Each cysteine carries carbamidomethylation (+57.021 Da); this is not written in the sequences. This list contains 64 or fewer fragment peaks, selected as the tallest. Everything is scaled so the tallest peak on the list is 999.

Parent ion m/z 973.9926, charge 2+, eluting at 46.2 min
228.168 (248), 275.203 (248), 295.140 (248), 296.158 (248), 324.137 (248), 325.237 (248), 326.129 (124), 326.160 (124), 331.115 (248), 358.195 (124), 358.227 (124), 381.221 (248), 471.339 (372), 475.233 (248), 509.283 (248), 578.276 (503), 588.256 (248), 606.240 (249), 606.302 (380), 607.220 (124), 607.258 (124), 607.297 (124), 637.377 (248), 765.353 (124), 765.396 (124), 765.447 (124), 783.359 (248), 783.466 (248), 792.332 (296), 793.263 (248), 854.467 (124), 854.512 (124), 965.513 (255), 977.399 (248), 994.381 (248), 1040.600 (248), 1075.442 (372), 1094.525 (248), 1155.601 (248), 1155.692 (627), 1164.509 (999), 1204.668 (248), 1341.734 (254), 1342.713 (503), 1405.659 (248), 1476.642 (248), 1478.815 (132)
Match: AYFSHWDSVAPGSAPVKK
Certainty: 90%
Modified residues: none
Chemical formula: C91H131N23O25
Precursor mass error: +1.0 ppm
Intensity explained: 30%
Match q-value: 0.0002
Order taken from the database: A1-H5, P11-A14, P15-V16
What each peak is: 275.203 (y2); 783.466 (y8); 854.512 (y9); 1040.600 (y11); 1341.734 (y13); 792.332 (b6); 994.381 (b8); 1164.509 (b10); 1476.642 (b14); 765.447 (y8-H2O); 588.256 (b5-H2O); 1075.442 (b9-H2O)

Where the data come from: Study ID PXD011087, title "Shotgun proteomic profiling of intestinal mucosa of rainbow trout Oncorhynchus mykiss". The origin of the sample is Oncorhynchus mykiss. Experimental condition: material: posterior intestinal mucosa; treatment: Yersinia ruckeri biotype 1 (CSF007-82) bath exposure; time: 3 days post exposure; extract: FASP tryptic digest. Proteolysis: trypsin. The mass spectrometer used for acquisition was TripleTOF 5600.